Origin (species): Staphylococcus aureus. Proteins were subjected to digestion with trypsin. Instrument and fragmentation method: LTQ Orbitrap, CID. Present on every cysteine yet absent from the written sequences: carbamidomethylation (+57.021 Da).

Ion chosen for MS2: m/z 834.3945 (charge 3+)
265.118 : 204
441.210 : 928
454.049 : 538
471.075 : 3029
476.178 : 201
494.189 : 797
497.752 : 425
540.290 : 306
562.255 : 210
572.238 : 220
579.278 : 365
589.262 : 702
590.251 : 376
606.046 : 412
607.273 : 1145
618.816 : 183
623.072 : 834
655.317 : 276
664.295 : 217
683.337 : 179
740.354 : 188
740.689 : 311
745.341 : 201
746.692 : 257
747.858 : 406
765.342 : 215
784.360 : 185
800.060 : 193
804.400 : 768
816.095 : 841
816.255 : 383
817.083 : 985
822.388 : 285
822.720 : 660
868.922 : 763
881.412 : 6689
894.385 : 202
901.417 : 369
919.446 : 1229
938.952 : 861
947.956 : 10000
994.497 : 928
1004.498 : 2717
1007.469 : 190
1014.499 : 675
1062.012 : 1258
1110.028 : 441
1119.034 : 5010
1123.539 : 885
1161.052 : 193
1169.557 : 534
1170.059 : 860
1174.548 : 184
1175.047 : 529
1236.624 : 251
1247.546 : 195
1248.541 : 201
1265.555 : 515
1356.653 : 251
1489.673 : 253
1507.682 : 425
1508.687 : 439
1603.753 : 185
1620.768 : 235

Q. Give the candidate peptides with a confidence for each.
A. YTNDLGTEIEEIEIPEDHLDR, probability 0.99

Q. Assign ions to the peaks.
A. 540.290: y4, 655.317: y5, 784.360: y6, 881.412: y7, 441.210: y7^2, 994.497: y8, 497.752: y8^2, 1123.539: y9, 1236.624: y10, 618.816: y10^2, 683.337: y11^2, 747.858: y12^2, 804.400: y13^2, 868.922: y14^2, 919.446: y15^2, 947.956: y16^2, 1004.498: y17^2, 1062.012: y18^2, 1119.034: y19^2, 1169.557: y20^2, 265.118: b2, 494.189: b4, 607.273: b5, 664.295: b6, 765.342: b7, 894.385: b8, 1007.469: b9, 1265.555: b11, 1507.682: b13, 1620.768: b14, 938.952: y16-18^2, 1110.028: y19-18^2, 1161.052: y20-17^2, 476.178: b4-18, 589.262: b5-18, 590.251: b5-17, 1247.546: b11-18, 1489.673: b13-18, 1603.753: b14-17, 579.278: a5, 1170.059: y20^2 13C, 1248.541: b11-18 13C, 1508.687: b13 13C

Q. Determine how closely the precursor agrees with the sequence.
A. Theory gives m/z 834.3941; the error is then +0.5 ppm.

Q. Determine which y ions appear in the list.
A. y4, y5, y6, y7, y8, y9, y10, y11, y12, y13, y14, y15, y16, y17, y18, y19 and y20.

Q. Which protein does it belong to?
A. Elongation factor G (fusA, P68790), residues 186 to 206 (other genes whose proteins hold it: 1).